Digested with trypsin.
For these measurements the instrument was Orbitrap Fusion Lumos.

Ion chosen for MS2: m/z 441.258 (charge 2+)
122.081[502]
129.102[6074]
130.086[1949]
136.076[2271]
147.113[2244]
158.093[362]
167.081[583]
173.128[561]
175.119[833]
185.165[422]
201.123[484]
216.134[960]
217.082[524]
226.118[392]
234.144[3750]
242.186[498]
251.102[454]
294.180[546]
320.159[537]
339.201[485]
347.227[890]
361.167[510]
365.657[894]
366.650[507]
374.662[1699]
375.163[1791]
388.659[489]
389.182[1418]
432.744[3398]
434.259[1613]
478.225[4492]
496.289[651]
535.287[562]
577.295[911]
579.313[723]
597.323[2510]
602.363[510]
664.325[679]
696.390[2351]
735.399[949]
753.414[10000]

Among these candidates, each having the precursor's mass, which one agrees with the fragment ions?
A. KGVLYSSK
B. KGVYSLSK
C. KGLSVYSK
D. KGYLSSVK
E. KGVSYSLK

Chosen: B (KGVYSLSK). The matched b and y ions number 6 for A, 9 for B, 5 for C, 4 for D and 7 for E.

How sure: 99%
Annotated peaks: 147.11: y1, 234.14: y2, 347.23: y3, 434.26: y4, 597.32: y5, 696.39: y6, 753.41: y7, 535.29: b5, 735.40: b7, 129.10: y1-H2O, 130.09: y1-NH3, 216.13: y2-H2O, 579.31: y5-H2O, 432.74: parent-NH3++, 173.13: internal SL-CO, 201.12: internal SL, 251.10: internal YS, 320.16: internal GVY, 136.08: imm. Y